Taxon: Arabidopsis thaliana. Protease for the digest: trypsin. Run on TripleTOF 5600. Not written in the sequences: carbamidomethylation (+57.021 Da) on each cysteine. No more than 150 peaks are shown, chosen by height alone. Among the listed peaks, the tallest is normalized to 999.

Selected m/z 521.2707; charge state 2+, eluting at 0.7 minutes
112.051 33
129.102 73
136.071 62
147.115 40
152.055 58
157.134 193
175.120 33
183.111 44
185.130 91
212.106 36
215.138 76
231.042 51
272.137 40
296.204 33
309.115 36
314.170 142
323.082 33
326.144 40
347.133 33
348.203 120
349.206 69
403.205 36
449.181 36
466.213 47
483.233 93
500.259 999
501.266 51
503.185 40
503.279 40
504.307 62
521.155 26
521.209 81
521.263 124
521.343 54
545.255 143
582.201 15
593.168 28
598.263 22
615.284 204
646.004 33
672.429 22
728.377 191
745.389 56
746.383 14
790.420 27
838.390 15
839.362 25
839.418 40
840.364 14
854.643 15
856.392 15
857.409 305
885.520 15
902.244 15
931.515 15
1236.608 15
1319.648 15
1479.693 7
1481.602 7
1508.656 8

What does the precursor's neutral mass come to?
1040.527 Da, calculated as (m/z − 1.00728) × 2.

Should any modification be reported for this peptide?
The answer is no.

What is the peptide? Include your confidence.
ALEIDPNNR
Probability correct: 99%

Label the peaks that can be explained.
a2 157.134
y1 175.120
b2 185.130
y2-NH3 272.137
b3 314.170
internal-PNN 326.144
y3 403.205
y4-NH3 483.233
y4 500.259
y4 isotope 501.266
y5-NH3 598.263
y5 615.284
y6 728.377
y7-H2O 839.418
y7 857.409

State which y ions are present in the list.
y1, y3, y4, y5, y6 and y7.

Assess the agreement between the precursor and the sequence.
The m/z calculates to 521.2698, so the error is +1.7 ppm.

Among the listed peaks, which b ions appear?
b2 and b3.

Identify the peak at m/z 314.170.
m/z 314.170 corresponds to b3, i.e. the first 3 residues (ALE), charge 1+.